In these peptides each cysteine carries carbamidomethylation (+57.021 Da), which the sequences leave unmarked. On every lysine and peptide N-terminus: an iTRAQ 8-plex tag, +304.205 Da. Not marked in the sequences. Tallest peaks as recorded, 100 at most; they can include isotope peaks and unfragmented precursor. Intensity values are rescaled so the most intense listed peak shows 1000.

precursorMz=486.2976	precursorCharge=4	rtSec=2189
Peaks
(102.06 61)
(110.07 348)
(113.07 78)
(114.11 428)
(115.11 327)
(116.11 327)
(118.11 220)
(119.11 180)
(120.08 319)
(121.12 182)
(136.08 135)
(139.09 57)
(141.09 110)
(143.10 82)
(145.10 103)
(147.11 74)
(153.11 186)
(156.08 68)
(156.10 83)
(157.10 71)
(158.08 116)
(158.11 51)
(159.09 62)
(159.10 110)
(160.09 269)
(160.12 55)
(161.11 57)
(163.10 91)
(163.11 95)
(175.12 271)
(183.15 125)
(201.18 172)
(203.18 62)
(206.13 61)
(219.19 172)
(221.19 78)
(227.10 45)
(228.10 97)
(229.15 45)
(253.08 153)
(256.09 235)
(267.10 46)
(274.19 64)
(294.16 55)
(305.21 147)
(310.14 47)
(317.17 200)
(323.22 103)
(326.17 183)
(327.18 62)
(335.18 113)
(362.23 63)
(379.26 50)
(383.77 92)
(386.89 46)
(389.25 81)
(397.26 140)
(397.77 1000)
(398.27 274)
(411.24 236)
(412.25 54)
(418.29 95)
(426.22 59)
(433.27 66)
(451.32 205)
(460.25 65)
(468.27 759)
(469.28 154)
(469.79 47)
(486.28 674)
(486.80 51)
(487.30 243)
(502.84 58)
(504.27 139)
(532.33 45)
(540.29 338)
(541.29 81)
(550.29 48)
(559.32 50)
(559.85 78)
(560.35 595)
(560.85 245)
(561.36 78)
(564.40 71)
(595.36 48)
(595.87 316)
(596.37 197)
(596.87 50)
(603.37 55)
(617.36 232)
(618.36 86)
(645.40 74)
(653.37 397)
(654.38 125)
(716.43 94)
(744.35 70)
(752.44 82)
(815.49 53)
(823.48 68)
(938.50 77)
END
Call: GKPIDAVIEHVR
Conf.: 99%
Mods: only the fixed ones
Chemical formula: C73[13C]14H148N24[15N]2O23
Theoretical neutral mass: 1941.1621 Da
Precursor mass error: -0.4 ppm
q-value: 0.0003
Source protein: Staphylococcal nuclease domain-containing protein 1 (C7M84_008091, A0A423TAD8)
Protein positions: 183-194
Species: Penaeus vannamei
Precursor neutral mass: 1941.161 Da
Annotated peaks: b2++ at 397.77; b5++ at 560.35; reporter ion at 114.11; y5+ at 653.37; imm H at 110.07; y4+ at 540.29; reporter ion at 116.11; reporter ion at 115.11; b6++ at 595.87; b2++ 13C at 398.27; y1+ at 175.12; b5++ 13C at 560.85; y3+ at 411.24; reporter ion at 118.11; b6++ 13C at 596.37; int(PID) at 326.17; reporter ion at 121.12; reporter ion at 119.11; y5+ 13C at 654.38; y6+ at 752.44; y4+ 13C at 541.29; b5++ 13C2 at 561.36; y8+ at 938.50; b7++ at 645.40; y7+ at 823.48; y2+ at 274.19; b1+ at 362.23; y5++ at 327.18; y3++ at 206.13; imm E at 102.06; b4++ at 502.84; y3+ 13C at 412.25; b6++ 13C2 at 596.87

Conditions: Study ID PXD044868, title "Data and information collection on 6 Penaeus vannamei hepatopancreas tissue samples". Source organism: Penaeus vannamei. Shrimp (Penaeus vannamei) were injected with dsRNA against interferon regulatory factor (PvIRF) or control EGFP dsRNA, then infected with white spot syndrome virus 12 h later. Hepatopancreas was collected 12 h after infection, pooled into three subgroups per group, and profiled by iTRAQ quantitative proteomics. Recorded for this sample: material: hepatopancreas; treatment: white spot syndrome virus infection; time: 12 h post infection. The proteins had been digested by trypsin. The instrument was Q Exactive HF.